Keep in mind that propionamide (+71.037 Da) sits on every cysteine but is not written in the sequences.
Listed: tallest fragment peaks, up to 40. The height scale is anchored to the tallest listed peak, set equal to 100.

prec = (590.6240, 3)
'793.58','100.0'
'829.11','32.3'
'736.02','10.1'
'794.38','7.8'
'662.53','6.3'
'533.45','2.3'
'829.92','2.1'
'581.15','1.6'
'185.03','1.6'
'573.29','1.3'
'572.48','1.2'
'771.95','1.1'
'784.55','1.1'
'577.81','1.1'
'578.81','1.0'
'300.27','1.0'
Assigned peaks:
- 533.45: y9^2
- 662.53: y11^2 +EE
- 736.02: y12^2 +F
- 793.58: y13^2 +D
- 829.11: y14^2 +A
Rank 1: LADFEELYQEDAAKK [0.90]
Modified residues: none
Molecular formula: C79H120N18O28
Precursor error: -1.0 ppm
Share of listed intensity explained: 88%
Backbone bonds with an ion: 5 of 14
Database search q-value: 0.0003
Measured neutral mass: 1768.850 Da
Stretches of unproven order: L7-K15

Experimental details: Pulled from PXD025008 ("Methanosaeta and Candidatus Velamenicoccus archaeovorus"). Experimental condition: run type: fraction series; organism: Methanosaeta and Candidatus Velamenicoccus archaeovorus (enrichment culture); material: cells; medium: methanogenic medium with limonene as carbon source; extract: 10 000 S pellet (10kS cells); fraction: gel slice 10. Enzyme used for proteolysis: trypsin. Spectra were acquired by CID fragmentation; the instrument was LTQ Orbitrap Velos. Fragment tolerance: 0.5 m/z.